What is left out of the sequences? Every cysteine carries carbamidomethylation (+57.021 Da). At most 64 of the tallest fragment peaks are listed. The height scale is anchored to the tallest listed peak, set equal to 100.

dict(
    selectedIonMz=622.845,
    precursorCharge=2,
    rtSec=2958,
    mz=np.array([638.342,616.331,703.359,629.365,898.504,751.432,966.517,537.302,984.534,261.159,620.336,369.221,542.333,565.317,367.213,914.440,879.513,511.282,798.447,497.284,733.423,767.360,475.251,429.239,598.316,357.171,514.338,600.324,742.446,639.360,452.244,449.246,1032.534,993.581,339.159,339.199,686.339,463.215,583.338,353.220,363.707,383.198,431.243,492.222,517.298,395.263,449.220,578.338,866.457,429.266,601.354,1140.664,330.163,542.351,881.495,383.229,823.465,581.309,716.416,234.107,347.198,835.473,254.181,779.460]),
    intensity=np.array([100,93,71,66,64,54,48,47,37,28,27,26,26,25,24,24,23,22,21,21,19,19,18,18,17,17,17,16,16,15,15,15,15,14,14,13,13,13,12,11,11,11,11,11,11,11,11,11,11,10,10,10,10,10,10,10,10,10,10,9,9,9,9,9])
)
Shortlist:
- FLPALSPATLQS (likely)
Fragment annotation: y2 at 234.107, y3 at 347.198, y6 at 616.331, y7 at 703.359, y10 at 984.534, b2 at 261.159, b5 at 542.333, b6 at 629.365, b9 at 898.504, y3-NH3 at 330.163, y6-H2O at 598.316, y7-NH3 at 686.339, y8-H2O at 798.447, y10-H2O at 966.517, b10-H2O at 993.581, a5 at 514.338, int(PATL) at 383.229, int(LPAL) at 395.263, int(PALSPA) at 537.302

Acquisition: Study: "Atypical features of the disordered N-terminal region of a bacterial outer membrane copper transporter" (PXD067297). The sample material stems from Caulobacter vibrioides NA1000. Conditions of this sample: strain: NA1000; medium: PYE. For digestion, trypsin was used. The experiment used timsTOF Pro as its mass spectrometer.